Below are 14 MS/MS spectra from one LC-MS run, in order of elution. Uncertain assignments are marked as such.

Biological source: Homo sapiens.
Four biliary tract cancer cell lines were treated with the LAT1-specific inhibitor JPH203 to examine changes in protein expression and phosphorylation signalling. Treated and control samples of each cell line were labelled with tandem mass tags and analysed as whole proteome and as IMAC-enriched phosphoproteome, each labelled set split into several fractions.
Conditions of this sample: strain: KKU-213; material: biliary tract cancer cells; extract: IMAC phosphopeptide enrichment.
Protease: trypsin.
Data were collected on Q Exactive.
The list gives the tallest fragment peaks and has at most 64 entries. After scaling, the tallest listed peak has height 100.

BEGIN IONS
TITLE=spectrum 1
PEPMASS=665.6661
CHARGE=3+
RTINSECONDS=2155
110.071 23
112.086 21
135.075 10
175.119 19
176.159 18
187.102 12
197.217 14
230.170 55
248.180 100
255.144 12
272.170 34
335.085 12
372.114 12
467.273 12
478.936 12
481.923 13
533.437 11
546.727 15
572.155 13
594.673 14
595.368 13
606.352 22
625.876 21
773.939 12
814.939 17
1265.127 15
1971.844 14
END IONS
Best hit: no reliable match

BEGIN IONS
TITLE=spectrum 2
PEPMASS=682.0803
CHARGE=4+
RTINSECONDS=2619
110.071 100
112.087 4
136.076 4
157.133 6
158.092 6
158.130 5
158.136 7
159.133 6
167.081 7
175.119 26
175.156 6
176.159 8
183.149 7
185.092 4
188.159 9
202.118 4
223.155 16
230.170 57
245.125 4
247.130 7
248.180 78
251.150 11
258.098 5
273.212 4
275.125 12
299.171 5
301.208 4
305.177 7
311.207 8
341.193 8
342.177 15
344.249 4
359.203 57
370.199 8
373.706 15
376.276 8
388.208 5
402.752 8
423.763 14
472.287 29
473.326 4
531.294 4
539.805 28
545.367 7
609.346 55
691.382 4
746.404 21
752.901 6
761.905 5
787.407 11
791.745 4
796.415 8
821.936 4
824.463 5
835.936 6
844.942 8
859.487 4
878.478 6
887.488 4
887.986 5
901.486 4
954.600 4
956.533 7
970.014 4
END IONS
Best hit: no confident match

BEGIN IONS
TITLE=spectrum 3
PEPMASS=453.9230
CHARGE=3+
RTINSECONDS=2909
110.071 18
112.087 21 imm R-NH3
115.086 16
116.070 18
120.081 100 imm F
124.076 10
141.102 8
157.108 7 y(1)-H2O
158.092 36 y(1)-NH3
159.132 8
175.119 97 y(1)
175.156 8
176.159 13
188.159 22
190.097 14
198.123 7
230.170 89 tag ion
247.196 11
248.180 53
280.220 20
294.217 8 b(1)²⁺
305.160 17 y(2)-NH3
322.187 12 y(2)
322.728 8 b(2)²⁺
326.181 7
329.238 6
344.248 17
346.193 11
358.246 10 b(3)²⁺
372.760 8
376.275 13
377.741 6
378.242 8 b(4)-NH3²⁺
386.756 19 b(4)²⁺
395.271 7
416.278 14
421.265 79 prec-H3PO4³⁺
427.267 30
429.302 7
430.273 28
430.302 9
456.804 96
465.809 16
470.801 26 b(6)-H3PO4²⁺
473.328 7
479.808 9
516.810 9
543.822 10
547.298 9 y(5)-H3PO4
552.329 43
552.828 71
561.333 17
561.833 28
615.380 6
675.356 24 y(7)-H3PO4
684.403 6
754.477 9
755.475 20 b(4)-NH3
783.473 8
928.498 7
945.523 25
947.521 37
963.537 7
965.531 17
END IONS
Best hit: (tmt)-K(tmt)GAGS(ph)VFR (0.90)
Precursor mass error: -0.4 ppm

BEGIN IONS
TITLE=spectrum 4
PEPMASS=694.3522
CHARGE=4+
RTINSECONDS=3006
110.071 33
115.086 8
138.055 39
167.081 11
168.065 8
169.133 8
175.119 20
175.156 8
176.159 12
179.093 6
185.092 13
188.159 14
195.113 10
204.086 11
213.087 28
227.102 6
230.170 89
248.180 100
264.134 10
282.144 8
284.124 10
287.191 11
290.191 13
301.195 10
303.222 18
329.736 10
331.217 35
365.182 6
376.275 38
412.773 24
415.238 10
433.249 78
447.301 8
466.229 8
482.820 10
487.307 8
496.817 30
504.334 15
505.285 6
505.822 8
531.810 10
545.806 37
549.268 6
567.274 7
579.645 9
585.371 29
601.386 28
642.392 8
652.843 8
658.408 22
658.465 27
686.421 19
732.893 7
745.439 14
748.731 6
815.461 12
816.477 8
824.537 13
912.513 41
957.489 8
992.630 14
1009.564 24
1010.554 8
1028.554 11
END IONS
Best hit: unknown

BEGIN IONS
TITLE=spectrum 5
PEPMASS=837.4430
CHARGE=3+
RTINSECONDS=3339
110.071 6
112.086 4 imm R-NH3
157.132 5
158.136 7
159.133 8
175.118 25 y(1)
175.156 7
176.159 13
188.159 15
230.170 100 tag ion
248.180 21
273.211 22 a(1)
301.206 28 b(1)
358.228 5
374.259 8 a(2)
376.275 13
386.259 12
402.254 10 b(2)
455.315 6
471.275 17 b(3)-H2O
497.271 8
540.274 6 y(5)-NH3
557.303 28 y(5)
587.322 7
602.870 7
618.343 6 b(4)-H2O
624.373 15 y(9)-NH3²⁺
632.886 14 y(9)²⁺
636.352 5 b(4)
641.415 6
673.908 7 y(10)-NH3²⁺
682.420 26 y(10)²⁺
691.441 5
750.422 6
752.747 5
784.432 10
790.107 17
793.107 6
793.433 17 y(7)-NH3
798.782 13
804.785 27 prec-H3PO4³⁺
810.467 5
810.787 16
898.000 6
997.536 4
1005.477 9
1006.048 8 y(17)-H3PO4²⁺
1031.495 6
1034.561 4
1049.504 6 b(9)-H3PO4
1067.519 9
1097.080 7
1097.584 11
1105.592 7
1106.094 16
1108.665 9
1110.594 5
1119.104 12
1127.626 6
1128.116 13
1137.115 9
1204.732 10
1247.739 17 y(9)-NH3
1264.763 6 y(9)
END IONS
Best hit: (tmt)-ATSFS(ph)SAGEVPK(tmt)PRPPSTR (0.35); alternatively (tmt)-ATS(ph)FSSAGEVPK(tmt)PRPPSTR (0.30); alternatively (tmt)-ATSFSS(ph)AGEVPK(tmt)PRPPSTR (0.25)
Too few site-determining ions to place the modification firmly.

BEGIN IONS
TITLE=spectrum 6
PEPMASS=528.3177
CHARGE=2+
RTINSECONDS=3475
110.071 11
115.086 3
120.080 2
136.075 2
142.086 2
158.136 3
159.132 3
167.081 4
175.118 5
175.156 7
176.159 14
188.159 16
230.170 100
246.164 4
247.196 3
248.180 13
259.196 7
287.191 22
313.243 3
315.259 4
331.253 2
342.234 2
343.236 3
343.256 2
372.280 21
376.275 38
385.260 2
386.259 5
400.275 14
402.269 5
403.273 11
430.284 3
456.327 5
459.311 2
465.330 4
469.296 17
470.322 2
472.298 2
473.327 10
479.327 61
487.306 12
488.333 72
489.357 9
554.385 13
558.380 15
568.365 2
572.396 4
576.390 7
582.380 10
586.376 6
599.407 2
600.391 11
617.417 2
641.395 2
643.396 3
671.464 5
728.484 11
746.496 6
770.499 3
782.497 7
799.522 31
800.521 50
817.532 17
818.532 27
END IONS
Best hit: no peptide assigned

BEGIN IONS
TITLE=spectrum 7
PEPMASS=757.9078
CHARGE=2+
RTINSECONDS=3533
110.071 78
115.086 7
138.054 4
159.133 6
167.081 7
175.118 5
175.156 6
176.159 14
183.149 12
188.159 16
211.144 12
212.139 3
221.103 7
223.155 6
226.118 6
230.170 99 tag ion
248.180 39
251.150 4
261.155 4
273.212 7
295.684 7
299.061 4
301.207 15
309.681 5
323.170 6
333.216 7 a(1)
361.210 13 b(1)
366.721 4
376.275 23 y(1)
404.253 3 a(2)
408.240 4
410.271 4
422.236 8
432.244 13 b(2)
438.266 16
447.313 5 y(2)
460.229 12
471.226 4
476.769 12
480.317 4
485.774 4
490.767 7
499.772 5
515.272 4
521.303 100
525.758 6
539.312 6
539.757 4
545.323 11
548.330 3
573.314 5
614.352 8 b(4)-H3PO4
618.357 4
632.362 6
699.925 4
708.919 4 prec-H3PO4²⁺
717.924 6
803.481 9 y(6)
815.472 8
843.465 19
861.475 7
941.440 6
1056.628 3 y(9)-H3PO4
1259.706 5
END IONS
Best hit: (tmt)-MALS(ph)PSATAK(tmt) (0.85)
Precursor mass error: +1.9 ppm

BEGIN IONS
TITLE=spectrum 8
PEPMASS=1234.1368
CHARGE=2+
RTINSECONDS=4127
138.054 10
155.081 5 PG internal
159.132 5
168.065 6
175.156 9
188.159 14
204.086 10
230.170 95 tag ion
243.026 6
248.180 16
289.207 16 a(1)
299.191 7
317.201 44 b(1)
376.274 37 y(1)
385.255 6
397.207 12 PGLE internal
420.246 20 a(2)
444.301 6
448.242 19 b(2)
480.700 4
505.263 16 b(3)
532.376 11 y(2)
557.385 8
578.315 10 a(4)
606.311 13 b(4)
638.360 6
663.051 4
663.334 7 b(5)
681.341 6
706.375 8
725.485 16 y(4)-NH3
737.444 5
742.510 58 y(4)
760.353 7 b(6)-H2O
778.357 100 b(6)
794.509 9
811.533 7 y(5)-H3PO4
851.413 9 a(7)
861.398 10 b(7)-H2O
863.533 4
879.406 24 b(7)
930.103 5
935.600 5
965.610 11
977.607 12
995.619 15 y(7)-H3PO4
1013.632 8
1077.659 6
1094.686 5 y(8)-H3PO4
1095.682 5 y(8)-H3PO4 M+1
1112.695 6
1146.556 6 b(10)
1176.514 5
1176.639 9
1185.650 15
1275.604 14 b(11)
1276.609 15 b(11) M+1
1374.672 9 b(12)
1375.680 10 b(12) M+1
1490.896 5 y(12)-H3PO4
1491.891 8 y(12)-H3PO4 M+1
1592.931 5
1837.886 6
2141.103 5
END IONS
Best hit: (tmt)-SMGTGDTPGLEVPSS(ph)PLRK(tmt) (0.95)
Precursor mass error: -0.2 ppm

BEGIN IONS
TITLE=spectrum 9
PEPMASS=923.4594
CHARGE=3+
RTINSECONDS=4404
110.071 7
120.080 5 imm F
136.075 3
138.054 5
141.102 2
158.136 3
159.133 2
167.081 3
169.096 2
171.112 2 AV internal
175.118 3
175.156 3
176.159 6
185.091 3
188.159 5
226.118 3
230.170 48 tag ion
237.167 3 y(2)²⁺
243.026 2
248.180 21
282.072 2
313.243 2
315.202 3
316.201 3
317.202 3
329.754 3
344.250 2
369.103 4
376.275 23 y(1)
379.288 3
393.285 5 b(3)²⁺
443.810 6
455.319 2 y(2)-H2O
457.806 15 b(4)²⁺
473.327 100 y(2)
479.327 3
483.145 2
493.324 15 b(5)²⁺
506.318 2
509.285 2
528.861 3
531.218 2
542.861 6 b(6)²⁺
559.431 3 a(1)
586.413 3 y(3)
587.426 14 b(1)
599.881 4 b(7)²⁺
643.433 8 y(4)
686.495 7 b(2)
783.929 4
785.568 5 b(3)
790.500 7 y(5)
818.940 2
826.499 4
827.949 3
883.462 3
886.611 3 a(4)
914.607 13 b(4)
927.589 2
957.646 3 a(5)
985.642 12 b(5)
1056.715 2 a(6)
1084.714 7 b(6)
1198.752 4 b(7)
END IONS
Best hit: (tmt)-K(tmt)VVEAVNSDS(ph)DS(ph)EFGIPK(tmt) (0.45); alternatively (tmt)-K(tmt)VVEAVNS(ph)DS(ph)DSEFGIPK(tmt) (0.30); alternatively (tmt)-K(tmt)VVEAVNS(ph)DSDS(ph)EFGIPK(tmt) (0.25)
Too few site-determining ions to place the modification firmly.

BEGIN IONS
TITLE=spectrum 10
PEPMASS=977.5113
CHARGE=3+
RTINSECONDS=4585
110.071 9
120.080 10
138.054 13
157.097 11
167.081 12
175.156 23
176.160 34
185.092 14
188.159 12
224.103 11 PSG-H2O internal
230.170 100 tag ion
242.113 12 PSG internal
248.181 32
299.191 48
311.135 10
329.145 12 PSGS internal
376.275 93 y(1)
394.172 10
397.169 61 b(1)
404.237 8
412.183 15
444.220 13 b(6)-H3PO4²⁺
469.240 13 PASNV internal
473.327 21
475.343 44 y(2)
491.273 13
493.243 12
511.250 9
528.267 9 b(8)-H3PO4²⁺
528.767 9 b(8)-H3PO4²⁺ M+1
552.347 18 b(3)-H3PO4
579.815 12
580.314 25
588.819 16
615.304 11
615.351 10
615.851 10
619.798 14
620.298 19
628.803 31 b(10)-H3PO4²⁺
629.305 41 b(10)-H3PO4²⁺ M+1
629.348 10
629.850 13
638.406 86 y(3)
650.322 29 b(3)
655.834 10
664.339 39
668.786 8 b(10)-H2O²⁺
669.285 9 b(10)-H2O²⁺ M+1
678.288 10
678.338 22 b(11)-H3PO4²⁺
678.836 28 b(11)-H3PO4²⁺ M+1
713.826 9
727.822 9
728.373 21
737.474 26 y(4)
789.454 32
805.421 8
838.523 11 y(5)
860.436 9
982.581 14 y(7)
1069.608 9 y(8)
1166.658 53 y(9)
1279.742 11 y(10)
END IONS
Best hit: (tmt)-S(ph)PRPAS(ph)PASNVVVLPSGSTVYVK(tmt) (0.98)
Precursor mass error: -0.0 ppm

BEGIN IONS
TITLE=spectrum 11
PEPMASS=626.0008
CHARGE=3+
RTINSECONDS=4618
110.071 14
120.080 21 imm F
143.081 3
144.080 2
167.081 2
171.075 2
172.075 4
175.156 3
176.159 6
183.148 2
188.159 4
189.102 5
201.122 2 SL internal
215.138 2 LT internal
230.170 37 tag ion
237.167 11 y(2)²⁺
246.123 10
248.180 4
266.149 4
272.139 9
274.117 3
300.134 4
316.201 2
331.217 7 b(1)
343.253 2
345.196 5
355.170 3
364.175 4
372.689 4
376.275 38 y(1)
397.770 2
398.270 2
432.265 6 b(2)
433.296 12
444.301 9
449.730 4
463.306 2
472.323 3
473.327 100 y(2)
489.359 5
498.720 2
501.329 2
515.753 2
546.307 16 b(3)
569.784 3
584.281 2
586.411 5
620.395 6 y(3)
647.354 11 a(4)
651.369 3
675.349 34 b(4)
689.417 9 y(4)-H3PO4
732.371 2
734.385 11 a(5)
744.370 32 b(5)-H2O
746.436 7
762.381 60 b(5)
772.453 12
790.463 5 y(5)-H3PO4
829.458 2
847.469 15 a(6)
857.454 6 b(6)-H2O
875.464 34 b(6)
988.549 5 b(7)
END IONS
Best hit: (tmt)-TTNESLLTS(ph)FPK(tmt) (0.85); alternatively (tmt)-TTNESLLT(ph)SFPK(tmt) (0.15)
Too few site-determining ions to place the modification firmly.
Precursor mass error: +0.5 ppm

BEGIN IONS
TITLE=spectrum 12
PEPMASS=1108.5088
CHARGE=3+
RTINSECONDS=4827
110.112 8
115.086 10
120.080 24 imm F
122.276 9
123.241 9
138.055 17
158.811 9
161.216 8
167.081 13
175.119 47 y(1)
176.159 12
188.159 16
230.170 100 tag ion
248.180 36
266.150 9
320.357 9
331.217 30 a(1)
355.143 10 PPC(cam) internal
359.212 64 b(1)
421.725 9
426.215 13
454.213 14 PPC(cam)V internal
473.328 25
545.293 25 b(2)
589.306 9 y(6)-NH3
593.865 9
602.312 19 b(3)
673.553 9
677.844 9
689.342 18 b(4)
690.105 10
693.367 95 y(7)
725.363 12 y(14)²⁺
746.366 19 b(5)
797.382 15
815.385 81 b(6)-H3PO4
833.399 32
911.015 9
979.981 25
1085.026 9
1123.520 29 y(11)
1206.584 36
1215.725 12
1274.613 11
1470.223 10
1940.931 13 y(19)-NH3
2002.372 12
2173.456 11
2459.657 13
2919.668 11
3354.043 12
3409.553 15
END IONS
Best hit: (tmt)-EWGSGS(ph)PPC(cam)VPGPQEGLRPMSDSVGGAFR (0.90)
Precursor mass error: -1.7 ppm

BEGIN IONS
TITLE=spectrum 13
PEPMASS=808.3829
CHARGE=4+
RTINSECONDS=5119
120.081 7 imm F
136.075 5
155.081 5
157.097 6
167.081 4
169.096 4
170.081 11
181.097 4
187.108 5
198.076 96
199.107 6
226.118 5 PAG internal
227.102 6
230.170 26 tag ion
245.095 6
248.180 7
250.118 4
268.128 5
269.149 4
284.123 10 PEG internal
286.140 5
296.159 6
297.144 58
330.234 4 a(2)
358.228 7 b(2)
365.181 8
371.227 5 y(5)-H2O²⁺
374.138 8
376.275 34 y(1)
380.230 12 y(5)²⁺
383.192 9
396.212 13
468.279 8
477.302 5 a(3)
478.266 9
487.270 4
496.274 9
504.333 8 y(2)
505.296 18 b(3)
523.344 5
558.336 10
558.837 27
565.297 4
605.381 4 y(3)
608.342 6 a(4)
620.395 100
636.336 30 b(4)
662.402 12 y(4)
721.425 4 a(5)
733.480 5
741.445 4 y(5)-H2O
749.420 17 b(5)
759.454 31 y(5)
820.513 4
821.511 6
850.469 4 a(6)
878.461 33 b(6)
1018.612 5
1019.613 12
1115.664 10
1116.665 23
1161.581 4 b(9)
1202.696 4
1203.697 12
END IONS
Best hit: (tmt)-GAFMLEPEGMSPMEPAGVS(ph)PM(ox)PGTQK(tmt) (0.30); alternatively (tmt)-GAFMLEPEGM(ox)SPMEPAGVS(ph)PMPGTQK(tmt) (0.20); alternatively (tmt)-GAFMLEPEGMS(ph)PM(ox)EPAGVSPMPGTQK(tmt) (0.20); alternatively (tmt)-GAFMLEPEGMSPM(ox)EPAGVS(ph)PMPGTQK(tmt) (0.15)
Too few site-determining ions to place the modification firmly.

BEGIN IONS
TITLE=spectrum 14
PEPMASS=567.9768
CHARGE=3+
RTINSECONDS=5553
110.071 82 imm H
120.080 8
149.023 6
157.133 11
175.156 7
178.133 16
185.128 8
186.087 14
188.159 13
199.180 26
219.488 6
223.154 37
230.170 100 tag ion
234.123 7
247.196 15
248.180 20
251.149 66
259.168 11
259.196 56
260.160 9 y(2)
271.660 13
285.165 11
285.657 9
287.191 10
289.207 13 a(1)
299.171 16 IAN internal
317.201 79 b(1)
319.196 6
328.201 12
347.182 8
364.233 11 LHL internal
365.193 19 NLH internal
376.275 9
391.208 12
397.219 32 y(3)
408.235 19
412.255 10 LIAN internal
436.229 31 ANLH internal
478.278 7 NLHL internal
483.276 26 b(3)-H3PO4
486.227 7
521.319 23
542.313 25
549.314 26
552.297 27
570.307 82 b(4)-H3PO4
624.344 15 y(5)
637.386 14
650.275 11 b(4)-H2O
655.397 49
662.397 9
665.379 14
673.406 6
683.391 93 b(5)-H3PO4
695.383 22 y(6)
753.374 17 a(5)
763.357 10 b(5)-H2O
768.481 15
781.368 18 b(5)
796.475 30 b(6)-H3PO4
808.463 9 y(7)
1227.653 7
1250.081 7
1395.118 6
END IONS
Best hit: (tmt)-SPS(ph)SLLIANLHLQ (0.90); alternatively (tmt)-SPSS(ph)LLIANLHLQ (0.05)
Too few site-determining ions to place the modification firmly.
Precursor mass error: +1.2 ppm